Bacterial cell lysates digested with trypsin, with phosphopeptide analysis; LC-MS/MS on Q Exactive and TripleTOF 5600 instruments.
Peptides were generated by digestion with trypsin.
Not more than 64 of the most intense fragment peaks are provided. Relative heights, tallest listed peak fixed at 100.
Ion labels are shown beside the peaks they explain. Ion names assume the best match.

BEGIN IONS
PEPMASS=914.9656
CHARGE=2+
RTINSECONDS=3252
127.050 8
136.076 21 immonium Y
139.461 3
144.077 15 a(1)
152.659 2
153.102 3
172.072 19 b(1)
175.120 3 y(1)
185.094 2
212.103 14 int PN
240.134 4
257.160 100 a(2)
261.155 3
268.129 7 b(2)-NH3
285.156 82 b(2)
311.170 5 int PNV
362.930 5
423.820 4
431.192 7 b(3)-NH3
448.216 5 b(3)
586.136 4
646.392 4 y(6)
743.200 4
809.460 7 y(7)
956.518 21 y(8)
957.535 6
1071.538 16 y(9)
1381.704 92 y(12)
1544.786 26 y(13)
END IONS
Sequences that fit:
1) [Carbamidomethyl]-NLYPNVDFYSGTILR: fairly confident, 85%
2) anything else: doubtful, 15%
Formula: C84H125N21O25
Mass error: +0.6 ppm
Matched intensity: 90%
Bonds covered: 8 of 14
Species: Helicobacter pylori
Observed mass: 1827.917 Da
Order taken from the database: P4-V6, S10-L14